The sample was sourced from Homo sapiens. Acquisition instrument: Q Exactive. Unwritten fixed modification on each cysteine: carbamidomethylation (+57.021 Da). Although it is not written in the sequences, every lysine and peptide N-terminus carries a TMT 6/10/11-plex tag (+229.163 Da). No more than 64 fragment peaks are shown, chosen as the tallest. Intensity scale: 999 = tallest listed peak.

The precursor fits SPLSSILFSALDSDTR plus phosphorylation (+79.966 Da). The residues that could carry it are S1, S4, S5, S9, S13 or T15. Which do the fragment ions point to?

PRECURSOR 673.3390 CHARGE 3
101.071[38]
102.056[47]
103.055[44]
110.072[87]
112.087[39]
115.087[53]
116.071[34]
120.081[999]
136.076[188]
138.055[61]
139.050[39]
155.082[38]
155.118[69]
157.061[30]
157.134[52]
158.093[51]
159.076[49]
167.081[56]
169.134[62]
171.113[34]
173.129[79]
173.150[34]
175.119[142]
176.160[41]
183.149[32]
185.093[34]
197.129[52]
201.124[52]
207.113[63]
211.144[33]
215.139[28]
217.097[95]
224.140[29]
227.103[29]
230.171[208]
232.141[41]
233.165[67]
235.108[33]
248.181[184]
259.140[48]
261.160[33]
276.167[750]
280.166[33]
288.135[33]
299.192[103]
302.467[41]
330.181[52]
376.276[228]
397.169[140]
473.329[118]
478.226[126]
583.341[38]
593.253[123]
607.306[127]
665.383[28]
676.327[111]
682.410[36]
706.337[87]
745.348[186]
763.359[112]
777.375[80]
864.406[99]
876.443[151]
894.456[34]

Modification at S1 explains b(1) at 397.169 and b(3) at 607.306; modification at S4 does not. The ion evidence from b(1) at 397.169 and b(3) at 607.306 matches a modified S1 and not a modification on S5. The modification must be on S1, not on S9, to fit b(1) at 397.169, b(3) at 607.306 and y(8) at 864.406. The location is S1: S(+79.97)PLSSILFSALDSDTR.

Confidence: high
Peak annotations: y(1) at 175.12, y(2) at 276.17, y(4) at 478.23, y(5) at 593.25, y(6) at 706.34, y(7) at 777.38, y(8) at 864.41, b(1) at 397.17, b(3) at 607.31, b(6) at 894.46, y(1)-NH3 at 158.09, y(2)-NH3 at 259.14, b(4)-H2O at 676.33, b(5)-H2O at 763.36, b(6)-H2O at 876.44, SA internal at 159.08, LS-CO internal at 173.13, PL-CO internal at 183.15, LS internal at 201.12, FS-CO internal at 207.11, PL internal at 211.14, FS-H2O internal at 217.10, LF-CO internal at 233.17, FS internal at 235.11, LF internal at 261.16, imm. R-NH3 at 112.09, imm. F at 120.08, whole tag at 230.17